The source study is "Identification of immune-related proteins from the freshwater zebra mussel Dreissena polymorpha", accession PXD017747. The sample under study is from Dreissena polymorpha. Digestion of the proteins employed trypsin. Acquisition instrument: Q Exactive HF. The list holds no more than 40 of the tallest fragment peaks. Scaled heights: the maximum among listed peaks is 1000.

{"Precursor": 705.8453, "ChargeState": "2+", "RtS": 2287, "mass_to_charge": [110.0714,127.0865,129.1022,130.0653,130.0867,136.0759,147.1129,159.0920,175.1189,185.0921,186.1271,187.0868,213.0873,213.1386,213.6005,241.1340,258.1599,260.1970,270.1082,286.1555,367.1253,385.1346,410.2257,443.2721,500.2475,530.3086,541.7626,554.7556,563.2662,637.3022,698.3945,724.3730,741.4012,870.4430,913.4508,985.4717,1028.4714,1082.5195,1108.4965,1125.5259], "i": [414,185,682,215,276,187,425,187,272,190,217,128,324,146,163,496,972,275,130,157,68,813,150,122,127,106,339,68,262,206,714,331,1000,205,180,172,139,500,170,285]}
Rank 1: WVPDGDPNSPK[+43.0058]R (confidence 0.90)
Molecular formula: C61H91N19O20
Precursor mass error: +5.2 ppm
Intensity explained: 43%
Cleavages seen: 7 of 11
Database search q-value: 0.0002
Species: Dreissena polymorpha
Precursor neutral mass: 1409.676 Da
Stretches of unproven order: W1-V2, G5-D6, P7-N8, P10-K11
Marked peaks: 175.1189 (y1); 443.2721 (y3); 530.3086 (y4); 741.4012 (y6); 913.4508 (y8); 1028.4714 (y9); 1125.5259 (y10); 563.2662 (y10 2+); 286.1555 (b2); 724.3730 (y6-NH3); 1108.4965 (y10-NH3); 554.7556 (y10-NH3 2+); 258.1599 (a2); 270.1082 (int(PDG)); 385.1346 (int(PDGD)); 159.0920 (imm(W))